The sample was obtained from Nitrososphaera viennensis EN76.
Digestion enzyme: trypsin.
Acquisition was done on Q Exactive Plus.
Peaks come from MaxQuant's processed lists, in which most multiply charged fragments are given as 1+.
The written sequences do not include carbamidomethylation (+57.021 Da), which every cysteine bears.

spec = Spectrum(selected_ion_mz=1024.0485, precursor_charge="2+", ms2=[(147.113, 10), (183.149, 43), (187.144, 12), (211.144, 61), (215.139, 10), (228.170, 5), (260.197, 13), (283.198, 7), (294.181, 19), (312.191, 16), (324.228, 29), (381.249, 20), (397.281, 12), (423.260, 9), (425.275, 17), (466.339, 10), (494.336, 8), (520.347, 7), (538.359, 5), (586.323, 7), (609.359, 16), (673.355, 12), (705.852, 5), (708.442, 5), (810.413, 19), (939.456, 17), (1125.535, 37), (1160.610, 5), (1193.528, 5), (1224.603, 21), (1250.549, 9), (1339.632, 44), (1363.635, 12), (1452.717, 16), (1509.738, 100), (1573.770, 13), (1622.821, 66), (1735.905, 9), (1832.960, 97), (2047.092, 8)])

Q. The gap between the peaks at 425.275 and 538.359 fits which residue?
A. Delta = 113.084; match: leucine or isoleucine (L/I) (residue mass 113.084).

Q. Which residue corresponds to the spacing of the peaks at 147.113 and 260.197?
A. The gap comes to 113.084. The residue that fits is leucine or isoleucine (L/I), residue mass 113.084.

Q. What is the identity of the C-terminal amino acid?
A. Lysine, symbol K.

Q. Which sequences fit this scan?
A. LTPLLGLDVWEHSYYLK
ID confidence: 0.99

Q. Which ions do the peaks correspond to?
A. 147.11 is y1, 183.15 is PL-CO internal, 187.14 is a2, 211.14 is PL internal, 215.14 is b2, 260.20 is y2, 294.18 is b3-H2O, 312.19 is b3, 324.23 is PLL internal, 381.25 is PLLG internal, 397.28 is a4, 423.26 is y3, 425.28 is b4, 494.34 is PLLGL internal, 520.35 is b5-H2O, 538.36 is b5, 586.32 is y4, 609.36 is PLLGLD internal, 673.36 is y5, 810.41 is y6, 939.46 is y7, 1125.54 is y8, 1224.60 is y9, 1339.63 is y10, 1452.72 is y11, 1509.74 is y12, 1622.82 is y13, 1735.91 is y14, 1832.96 is y15, 2047.09 is p

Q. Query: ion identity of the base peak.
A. The m/z 1509.738 peak is y12, meaning the last 12 residues (GLDVWEHSYYLK), charge 1+.